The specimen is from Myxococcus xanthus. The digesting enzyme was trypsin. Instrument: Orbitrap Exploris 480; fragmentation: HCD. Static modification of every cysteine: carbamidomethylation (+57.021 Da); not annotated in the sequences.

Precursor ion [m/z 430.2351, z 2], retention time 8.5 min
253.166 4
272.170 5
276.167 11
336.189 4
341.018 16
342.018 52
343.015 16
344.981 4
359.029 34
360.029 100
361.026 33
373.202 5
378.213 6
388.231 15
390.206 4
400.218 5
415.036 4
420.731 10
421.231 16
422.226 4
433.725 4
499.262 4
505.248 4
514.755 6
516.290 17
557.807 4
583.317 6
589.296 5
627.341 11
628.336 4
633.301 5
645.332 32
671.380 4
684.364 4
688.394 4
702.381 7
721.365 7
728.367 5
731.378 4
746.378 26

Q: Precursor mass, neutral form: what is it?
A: It comes to 858.456 Da, via (m/z − 1.00728) × 2.

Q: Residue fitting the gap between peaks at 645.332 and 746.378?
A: The gap amounts to 101.046; the matching residue is threonine (T) at residue mass 101.048.

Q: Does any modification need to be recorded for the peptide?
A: Negative.

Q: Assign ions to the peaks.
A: {"y4": 388.231, "y5 +Q": 516.290, "y6 +E": 645.332, "y7 +T": 746.378, "b6": 628.336, "y5-17": 499.262, "y7-18": 728.367, "prec-18^2+": 421.231}

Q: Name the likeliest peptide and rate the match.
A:
* LTEQGVGR: 99%

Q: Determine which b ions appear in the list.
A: b6.

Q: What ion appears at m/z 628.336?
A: What appears at m/z 628.336 is b6, namely the first 6 residues (LTEQGV), charge 1+.